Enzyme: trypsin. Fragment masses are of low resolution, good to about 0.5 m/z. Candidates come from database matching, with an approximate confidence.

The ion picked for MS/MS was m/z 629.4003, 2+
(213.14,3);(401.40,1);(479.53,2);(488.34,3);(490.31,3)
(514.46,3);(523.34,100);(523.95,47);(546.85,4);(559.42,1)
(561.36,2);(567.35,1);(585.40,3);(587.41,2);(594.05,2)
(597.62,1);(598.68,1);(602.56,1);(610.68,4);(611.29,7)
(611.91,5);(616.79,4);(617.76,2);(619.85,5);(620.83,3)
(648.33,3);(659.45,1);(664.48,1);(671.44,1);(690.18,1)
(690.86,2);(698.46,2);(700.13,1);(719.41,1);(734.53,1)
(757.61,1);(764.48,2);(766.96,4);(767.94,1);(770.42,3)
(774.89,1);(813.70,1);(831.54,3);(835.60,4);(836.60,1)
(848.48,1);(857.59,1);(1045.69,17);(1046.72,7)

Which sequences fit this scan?
LVPITFVSLLR
Match confidence: almost certain

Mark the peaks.
213.14 b2 | 488.34 y4 | 514.46 y9-18^2+ | 523.34 y9^2+ | 770.42 b7 | 835.60 y7 | 836.60 y7 isotope | 1045.69 y9 | 1046.72 y9 isotope

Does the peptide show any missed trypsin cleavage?
No.

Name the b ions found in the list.
b2 and b7.

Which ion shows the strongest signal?
Assignment for m/z 523.34: y9^2+, i.e. the last 9 residues (PITFVSLLR), charge 2+.

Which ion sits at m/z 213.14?
The signal at m/z 213.14 is annotated b2: the first 2 residues (LV), charge 1+.